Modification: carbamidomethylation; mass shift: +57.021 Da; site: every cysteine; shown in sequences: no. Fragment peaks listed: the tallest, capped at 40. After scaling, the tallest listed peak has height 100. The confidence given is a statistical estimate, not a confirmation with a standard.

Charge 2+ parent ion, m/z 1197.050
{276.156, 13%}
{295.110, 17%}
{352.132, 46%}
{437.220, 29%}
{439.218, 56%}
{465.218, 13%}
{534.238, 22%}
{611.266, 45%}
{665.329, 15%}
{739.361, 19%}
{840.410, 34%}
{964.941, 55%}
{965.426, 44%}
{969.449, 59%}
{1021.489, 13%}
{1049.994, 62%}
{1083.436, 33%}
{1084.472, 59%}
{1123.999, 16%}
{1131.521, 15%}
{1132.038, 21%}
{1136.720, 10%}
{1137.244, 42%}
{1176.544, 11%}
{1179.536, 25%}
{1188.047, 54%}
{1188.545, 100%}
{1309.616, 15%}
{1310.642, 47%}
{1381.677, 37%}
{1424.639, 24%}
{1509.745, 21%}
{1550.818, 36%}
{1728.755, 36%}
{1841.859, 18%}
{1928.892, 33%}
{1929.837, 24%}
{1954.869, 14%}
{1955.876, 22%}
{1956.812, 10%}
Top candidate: [+43.0058]-M[+15.9949]YGISLCQAILDETKGDYEK
How sure: secure
Competing matches: -
Chemical formula: C102H161N25O37S2; Backbone bonds with an ion: 11 of 19; Protein's organism: Homo sapiens
Assignments: [(276.16, "y(2)"), (439.22, "y(3)"), (611.27, "y(5)"), (739.36, "y(6)"), (840.41, "y(7)"), (969.45, "y(8)"), (1084.47, "y(9)"), (1124.00, "b(19)²⁺"), (1188.05, "precursor-H2O²⁺"), (1188.55, "precursor-NH3²⁺"), (1309.62, "b(11)"), (1310.64, "y(11)"), (1381.68, "y(12)"), (1424.64, "b(12)"), (1509.75, "y(13)"), (1954.87, "b(17)"), (1955.88, "b(17)+i")]

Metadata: The sample was obtained from Homo sapiens. Digestion was done with trypsin. Frag. method: HCD.